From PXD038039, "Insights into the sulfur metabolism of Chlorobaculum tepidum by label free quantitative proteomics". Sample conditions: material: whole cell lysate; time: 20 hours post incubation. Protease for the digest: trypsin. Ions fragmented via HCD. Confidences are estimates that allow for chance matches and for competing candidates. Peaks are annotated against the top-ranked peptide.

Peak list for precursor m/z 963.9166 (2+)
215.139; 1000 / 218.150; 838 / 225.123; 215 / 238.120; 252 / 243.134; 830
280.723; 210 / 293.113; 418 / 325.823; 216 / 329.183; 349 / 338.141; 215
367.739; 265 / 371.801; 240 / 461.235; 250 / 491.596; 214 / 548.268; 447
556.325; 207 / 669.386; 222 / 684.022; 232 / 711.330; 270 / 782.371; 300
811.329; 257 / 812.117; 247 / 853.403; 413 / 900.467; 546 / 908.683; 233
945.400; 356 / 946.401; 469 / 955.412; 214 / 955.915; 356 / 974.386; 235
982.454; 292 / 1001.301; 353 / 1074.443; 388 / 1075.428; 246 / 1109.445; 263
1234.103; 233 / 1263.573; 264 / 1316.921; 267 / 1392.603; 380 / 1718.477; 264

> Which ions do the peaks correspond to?
215.14 a2, 218.15 y2, 225.12 b2-H2O, 243.13 b2, 293.11 int. YE, 329.18 y3-H2O, 461.24 y4, 548.27 y5, 711.33 y6, 782.37 y7, 853.40 y8, 945.40 b8, 955.41 p-NH3^2+, 955.92 p-NH3^2+ isotope, 982.45 y9, 1074.44 b9, 1392.60 y13

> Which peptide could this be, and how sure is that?
  ELYEGSEHEAAYSNEAK	0.99

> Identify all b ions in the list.
b2, b8 and b9.

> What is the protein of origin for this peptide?
Gas vesicle protein (CT1907, Q8KB82), residues 54 to 70.